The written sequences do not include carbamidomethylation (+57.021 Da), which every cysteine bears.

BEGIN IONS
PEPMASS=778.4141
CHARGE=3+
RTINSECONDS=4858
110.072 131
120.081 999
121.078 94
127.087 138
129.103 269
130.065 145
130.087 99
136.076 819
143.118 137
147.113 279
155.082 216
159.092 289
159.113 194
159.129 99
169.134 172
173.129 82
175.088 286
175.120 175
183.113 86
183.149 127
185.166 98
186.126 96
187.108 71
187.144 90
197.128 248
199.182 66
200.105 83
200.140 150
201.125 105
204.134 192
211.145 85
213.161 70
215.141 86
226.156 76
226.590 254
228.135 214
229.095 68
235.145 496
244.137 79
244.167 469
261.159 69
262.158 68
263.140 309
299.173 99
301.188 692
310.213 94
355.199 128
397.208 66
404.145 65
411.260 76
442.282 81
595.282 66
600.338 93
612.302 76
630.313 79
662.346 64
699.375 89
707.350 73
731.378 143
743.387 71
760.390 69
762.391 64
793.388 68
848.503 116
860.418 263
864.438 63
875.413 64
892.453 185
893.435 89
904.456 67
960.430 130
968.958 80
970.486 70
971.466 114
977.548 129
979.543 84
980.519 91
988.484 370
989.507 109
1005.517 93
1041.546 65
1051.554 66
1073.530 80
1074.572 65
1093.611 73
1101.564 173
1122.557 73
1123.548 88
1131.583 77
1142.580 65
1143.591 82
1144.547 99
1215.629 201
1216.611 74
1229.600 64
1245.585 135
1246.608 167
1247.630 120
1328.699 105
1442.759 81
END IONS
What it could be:
1. VYLSSNDLLLNLQEMNLEPK, probability 99%
PTMs: none; Elemental formula: C103H169N25O34S; Monoisotopic mass: 2332.1984 Da; Precursor error: +9.4 ppm; Explained intensity: 34%; Bond coverage: 11 of 19; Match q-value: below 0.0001; Precursor neutral mass: 2332.220 Da; Order not shown by the fragments: V1-Y2, L3-L8, L10-N11, N16-L17
Labelled peaks: y1-H2O = 129.103, y1-NH3 = 130.087, immonium Y = 136.076, y1 = 147.113, y3 2+ = 187.108, y2-H2O = 226.156, a2 = 235.145, y2 = 244.167, b2 = 263.140, y3-H2O = 355.199, SSND internal = 404.145, y5 = 600.338, y6 = 731.378, y7 = 860.418, b8-NH3 = 875.413, b8 = 892.453, y17-H2O 2+ = 970.486, y8-NH3 = 971.466, y8 = 988.484, b9 = 1005.517, y9 = 1101.564, b11-NH3 = 1215.629, y11 = 1328.699

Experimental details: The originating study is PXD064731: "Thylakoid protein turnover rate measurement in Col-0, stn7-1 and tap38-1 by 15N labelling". The sample material stems from Arabidopsis thaliana. The proteins underwent trypsin digestion. The fragmentation method was HCD, and the measurements were made on Orbitrap Exploris 240.